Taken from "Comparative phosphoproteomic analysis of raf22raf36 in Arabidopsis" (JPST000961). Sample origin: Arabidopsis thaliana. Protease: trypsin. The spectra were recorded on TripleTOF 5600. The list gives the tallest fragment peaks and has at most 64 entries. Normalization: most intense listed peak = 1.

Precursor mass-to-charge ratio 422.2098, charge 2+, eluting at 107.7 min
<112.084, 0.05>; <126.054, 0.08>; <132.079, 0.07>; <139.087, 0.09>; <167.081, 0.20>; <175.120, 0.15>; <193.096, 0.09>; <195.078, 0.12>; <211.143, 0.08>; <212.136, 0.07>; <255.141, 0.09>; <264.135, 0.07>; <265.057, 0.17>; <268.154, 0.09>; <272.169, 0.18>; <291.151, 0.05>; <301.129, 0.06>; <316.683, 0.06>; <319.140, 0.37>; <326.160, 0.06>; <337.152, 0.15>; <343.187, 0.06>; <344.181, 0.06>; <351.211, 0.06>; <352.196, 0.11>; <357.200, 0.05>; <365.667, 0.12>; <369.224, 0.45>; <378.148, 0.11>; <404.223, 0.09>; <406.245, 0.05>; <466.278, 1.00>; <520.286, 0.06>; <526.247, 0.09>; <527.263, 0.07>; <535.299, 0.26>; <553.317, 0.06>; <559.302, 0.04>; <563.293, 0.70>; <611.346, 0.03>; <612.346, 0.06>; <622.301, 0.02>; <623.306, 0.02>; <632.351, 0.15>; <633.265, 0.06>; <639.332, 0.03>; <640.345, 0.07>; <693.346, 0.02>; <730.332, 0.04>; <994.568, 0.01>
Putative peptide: LPS(ph)PPPR [almost certain]
Calculated monoisotopic mass: 842.4052 Da; Error: -0.1 ppm; Bonds covered: 6 of 6; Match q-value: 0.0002; Neutral mass: 842.405 Da; Residues whose order the peaks leave open: none
Explained peaks:
y1 175.120
b2 211.143
y2-NH3 255.141
int. PS(ph) 265.057
y5-H3PO4^2 268.154
y2 272.169
y6-H3PO4^2 316.683
y3-H2O 351.211
y3-NH3 352.196
y6^2 365.667
y3 369.224
b3 378.148
y4 466.278
y5-H3PO4 535.299
y6-H3PO4 632.351
y5 633.265
y6 730.332